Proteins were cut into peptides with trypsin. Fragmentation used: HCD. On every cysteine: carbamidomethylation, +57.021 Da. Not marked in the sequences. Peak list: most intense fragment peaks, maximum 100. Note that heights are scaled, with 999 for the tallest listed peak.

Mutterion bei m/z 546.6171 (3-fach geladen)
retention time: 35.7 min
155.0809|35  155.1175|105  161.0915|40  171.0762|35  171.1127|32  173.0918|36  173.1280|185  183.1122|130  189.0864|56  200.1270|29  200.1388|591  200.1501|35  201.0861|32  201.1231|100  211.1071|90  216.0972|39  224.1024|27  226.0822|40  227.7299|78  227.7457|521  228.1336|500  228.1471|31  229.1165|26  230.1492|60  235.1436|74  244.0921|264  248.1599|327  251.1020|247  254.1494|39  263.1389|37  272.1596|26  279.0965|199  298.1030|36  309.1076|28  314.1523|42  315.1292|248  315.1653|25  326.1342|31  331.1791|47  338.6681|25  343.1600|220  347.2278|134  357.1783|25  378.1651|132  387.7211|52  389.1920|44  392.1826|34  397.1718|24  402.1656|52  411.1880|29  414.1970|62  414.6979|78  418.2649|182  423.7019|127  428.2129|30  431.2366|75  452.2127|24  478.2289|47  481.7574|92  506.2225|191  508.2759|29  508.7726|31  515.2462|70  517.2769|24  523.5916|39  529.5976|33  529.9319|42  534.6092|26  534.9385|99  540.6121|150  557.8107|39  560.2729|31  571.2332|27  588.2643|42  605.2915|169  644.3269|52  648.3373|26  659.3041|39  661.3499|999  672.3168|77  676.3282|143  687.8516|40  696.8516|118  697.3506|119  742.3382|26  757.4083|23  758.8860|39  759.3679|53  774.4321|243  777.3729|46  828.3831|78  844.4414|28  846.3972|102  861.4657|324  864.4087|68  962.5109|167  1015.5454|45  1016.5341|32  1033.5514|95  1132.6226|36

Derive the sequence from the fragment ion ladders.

The precursor's neutral mass is 1636.829 Da, given m/z 546.6171 and charge 3+.

y ions in order from the C-terminus, measured from water plus a proton (19.018):
y2 248.1599: +229.1421 = perhaps K + T (order unknown)
y3 347.2278: +99.0679 = V
y4 418.2649: +71.0371 = A
y6 661.3499: +243.0850 = perhaps D + Q, or E + N, or G + W (order unknown)
y7 774.4321: +113.0822 = L/I
y8 861.4657: +87.0336 = S
y9 962.5109: +101.0452 = T
y10 1033.5514: +71.0405 = A
y11 1132.6226: +99.0712 = V
MH+ exceeds the last y ion by 505.21, corresponding to a gap, left open

From a start of one proton (1.007), the b ions read from the N-terminal end:
b2 228.1336: +227.1263 = perhaps A + R, or L/I + N, or Q + V (order unknown)
b3 343.1600: +115.0264 = D
b4 506.2225: +163.0625 = Y
b5 605.2915: +99.0690 = V
b6 676.3282: +71.0367 = A
b7 777.3729: +101.0447 = T
b8 864.4087: +87.0358 = S

Reading, N- to C-terminus: [227.1263]DYVATSL[243.0850]AV[229.1421] (unresolved stretches are given as masses). L = Leu or Ile.

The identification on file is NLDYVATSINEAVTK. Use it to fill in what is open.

227.1263 = NL (calculated 227.127)
243.0850 = NE (calculated 243.086)
229.1421 = TK (calculated 229.143)
Calculated mass 1636.831 Da; observed 1636.829 Da.

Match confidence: very strong, 99%
Peak labels: y(2) = 248.16, y(3) = 347.23, y(4) = 418.26, y(6) = 661.35, y(6)^2 = 331.18, y(7) = 774.43, y(7)^2 = 387.72, y(8) = 861.47, y(8)^2 = 431.24, y(9) = 962.51, y(9)^2 = 481.76, y(10) = 1033.55, y(10)^2 = 517.28, y(11) = 1132.62, y(12)^2 = 648.34, b(2) = 228.13, b(3) = 343.16, b(4) = 506.22, b(5) = 605.29, b(6) = 676.33, b(7) = 777.37, b(8) = 864.41, y(2)-H2O = 230.15, y(4)-NH3^2 = 201.12, y(6)-NH3 = 644.33, y(7)-NH3 = 757.41, y(8)-NH3 = 844.44, y(10)-H2O = 1015.55, y(10)-H2O^2 = 508.28, y(11)-H2O^2 = 557.81, y(13)-H2O^2 = 696.85, y(13)-NH3^2 = 697.35, b(2)-NH3 = 211.11, b(3)-NH3 = 326.13, b(5)-NH3 = 588.26, b(6)-NH3 = 659.30, b(7)-H2O = 759.37, b(8)-H2O = 846.40, a(2) = 200.14, a(3) = 315.17, a(4) = 478.23, parent-H2O^3 = 540.61, internal-AT-H2O = 155.08, internal-TS-CO = 161.09, internal-TS-H2O = 171.08, internal-VA = 171.11, internal-AT = 173.09, internal-TS = 189.09, internal-EA = 201.09, internal-NE-CO = 216.10, internal-NE-H2O = 226.08, internal-LD = 229.12, internal-YV-CO = 235.14, internal-NE = 244.09, internal-DY-CO = 251.10, internal-VAT-H2O = 254.15, internal-YV = 263.14, internal-VAT = 272.16, internal-DY = 279.10, internal-NEA = 315.13, internal-INE = 357.18, internal-DYV = 378.17, internal-LDY = 392.18, internal-NEAV = 414.20, internal-INEA = 428.21, y(10)-H2O^2 13C = 508.77